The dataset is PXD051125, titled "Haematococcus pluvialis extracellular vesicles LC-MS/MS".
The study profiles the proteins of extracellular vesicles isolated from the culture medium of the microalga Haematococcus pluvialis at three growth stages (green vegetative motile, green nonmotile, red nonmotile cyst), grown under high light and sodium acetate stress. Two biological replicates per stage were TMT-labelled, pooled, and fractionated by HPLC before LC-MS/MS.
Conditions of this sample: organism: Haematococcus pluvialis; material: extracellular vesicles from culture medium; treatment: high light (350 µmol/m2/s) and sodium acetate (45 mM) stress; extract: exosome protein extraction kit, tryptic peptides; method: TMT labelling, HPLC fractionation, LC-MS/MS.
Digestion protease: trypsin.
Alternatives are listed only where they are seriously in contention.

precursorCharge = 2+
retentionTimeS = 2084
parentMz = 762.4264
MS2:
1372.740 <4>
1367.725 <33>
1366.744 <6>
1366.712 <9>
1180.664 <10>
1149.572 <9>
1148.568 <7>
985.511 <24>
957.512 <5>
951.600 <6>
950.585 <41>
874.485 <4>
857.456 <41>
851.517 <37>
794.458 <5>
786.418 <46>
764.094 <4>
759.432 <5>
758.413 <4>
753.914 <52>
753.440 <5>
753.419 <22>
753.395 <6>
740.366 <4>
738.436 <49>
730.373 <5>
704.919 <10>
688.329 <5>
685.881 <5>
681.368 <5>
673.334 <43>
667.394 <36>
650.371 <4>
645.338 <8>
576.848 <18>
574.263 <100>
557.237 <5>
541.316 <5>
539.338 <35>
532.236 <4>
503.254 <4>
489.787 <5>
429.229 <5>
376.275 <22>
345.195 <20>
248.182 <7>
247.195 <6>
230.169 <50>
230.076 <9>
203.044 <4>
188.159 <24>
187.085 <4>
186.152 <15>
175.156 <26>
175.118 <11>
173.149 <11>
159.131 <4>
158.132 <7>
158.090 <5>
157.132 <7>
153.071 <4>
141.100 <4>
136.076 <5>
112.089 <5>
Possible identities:
1) (+229.16)-DNDVLAQYK(+229.16), almost certain, 99%
Formula: C62[13C]8H112N14[15N]2O21
Calculated monoisotopic mass: 1522.8397 Da
Precursor mass error: -1.0 ppm
Matched intensity: 68%
Cleavages seen: 7 of 8
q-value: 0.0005
Neutral mass: 1522.838 Da
Peak assignments: b3 (574.263); p-NH3++ (753.914); whole tag (230.169); y4 (738.436); b5 (786.418); b4 (673.334); y6 (950.585); b6 (857.456); y5 (851.517); y3 (667.394); y2 (539.338); b7 (985.511); p-H2O++ (753.419); y1 (376.275); b1 (345.195); int ND (230.076); b8 isotope (1149.572); a4 (645.338); b8 (1148.568); a7 (957.512); b3-NH3 (557.237); immonium Y (136.076); y3-NH3 (650.371)